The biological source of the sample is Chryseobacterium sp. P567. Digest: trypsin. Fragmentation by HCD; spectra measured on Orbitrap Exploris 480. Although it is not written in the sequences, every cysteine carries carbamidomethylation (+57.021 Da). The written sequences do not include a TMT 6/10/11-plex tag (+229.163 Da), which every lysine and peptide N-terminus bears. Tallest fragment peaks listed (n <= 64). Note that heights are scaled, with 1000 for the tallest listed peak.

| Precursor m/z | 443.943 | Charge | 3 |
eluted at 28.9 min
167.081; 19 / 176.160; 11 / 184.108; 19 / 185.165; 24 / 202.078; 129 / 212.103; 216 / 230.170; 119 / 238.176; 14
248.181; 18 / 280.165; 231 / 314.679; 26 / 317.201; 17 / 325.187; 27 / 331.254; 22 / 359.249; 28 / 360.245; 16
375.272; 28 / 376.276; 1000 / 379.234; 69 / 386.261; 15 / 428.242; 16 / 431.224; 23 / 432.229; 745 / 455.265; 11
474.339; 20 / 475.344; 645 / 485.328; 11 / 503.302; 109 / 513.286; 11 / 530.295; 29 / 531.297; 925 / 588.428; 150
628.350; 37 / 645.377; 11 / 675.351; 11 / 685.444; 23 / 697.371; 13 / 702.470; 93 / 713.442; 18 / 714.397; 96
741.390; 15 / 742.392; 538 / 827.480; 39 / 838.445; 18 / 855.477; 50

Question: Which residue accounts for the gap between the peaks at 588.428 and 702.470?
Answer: The distance between the peaks is 114.042, which fits the residue mass of asparagine (N), 114.043.

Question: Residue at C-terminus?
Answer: That is lysine (K).

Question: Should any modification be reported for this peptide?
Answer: None.

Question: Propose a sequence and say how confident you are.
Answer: SDVPNLVK (prob. 99%)

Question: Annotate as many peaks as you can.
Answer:
int(PN-CO) 184.108
int(PN) 212.103
intact tag 230.170
y2++ 238.176
b1 317.201
int(PNL) 325.187
y1-NH3 359.249
y1 376.276
b2 432.229
y2 475.344
a3 503.302
b3-H2O 513.286
b3 531.297
y3 588.428
b4 628.350
y4-NH3 685.444
y4 702.470
a5 714.397
b5 742.392
a6 827.480
b6-NH3 838.445
b6 855.477

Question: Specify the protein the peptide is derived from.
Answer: Deoxynucleoside kinase (EG352_06320, A0A1Z3W270, Chryseobacterium indologenes), residues 128 to 135; number of other genes with the same peptide: 3.

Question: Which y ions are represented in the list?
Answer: y1, y2, y3 and y4.